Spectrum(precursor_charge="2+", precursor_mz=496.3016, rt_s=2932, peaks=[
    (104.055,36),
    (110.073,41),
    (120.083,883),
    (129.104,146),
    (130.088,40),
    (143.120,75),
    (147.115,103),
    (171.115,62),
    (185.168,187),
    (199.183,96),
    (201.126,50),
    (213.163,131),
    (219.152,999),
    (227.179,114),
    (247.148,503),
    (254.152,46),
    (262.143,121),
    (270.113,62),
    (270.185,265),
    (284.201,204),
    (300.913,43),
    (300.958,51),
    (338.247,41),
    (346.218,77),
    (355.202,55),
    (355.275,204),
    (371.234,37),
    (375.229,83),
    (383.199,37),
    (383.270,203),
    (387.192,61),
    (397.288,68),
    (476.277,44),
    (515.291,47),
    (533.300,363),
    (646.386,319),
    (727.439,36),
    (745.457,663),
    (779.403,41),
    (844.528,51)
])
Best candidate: FVVIGTLDK
Confidence: high
Modifications: none
Molecular formula: C47H78N10O13
Matched intensity: 79%
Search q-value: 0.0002
Neutral mass: 990.589 Da
Stretches of unproven order: none
Interpreted peaks:
m/z 219.152: a2
m/z 120.083: imm. F
m/z 745.457: y7
m/z 247.148: b2
m/z 533.300: y5
m/z 646.386: y6
m/z 270.185: internal VIG
m/z 185.168: internal VI-CO
m/z 129.104: y1-H2O
m/z 213.163: internal VI
m/z 262.143: y2
m/z 147.115: y1
m/z 375.229: y3
m/z 346.218: b3
m/z 143.120: internal IG-CO
m/z 171.115: internal IG
m/z 387.192: internal GTLD
m/z 844.528: y8
m/z 515.291: y5-H2O
m/z 476.277: y4
m/z 130.088: y1-NH3
m/z 371.234: internal VIGT
m/z 727.439: y7-H2O

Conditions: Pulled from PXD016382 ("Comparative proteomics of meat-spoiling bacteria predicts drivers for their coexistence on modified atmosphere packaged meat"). Conditions of this sample: material: bacterial cells; medium: meat simulation medium; time: exponential growth phase. Proteolytic enzyme: trypsin. Mass spectrometer Q Exactive HF-X, fragmentation HCD.